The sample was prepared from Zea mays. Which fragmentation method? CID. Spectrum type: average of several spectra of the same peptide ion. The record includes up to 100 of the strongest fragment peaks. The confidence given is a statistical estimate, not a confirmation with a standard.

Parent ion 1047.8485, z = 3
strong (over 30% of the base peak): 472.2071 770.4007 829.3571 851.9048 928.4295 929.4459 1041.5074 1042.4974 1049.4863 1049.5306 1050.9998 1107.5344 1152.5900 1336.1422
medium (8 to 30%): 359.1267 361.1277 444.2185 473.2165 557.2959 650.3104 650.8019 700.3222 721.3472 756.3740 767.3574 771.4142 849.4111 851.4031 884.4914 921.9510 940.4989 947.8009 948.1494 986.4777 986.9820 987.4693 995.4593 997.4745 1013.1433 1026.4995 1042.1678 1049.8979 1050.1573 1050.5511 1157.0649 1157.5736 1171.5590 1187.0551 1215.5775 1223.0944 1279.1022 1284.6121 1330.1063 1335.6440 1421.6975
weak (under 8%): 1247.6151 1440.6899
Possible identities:
* DWGLIDEVIENRPASFM(+15.99)PDGIGGGLDVPR	very high
Mods: oxidation on M17; Theoretical neutral mass: 3140.5237 Da; Order taken from the database: D1-G3, P13-A14, S15-F16, P18-D19, G20-I21, G22-R29
Annotation:
770.40 y8
940.50 y10 +GI
1152.59 y12 +PD
650.31 y13^2+ +M(+15.99)
767.36 y15^2+ +SF
851.40 y17^2+ +PA
929.45 y18^2+ +R
986.48 y19^2+ +N
1051.00 y20^2+ +E
1107.53 y21^2+ +I
1157.06 y22^2+ +V
1279.10 y24^2+ +DE
1335.64 y25^2+ +I
359.13 b3 +DWG
472.21 b4 +L
700.32 b6 +ID
829.36 b7 +E
928.43 b8 +V
1041.51 b9 +I
1284.61 b11 +EN
1440.69 b12 +R
921.95 b16^2+
995.46 b17^2+ +M(+15.99)
1042.50 y20-NH3^2+
444.22 a4
1026.50 p-CH4SO^3+
1042.17 p-NH3^3+
473.22 b4 isotope
650.80 y13^2+ isotope
771.41 y8 isotope
851.90 y17^2+ isotope
986.98 y19^2+ isotope
987.47 y19^2+ 2nd isotope
1336.14 y25^2+ isotope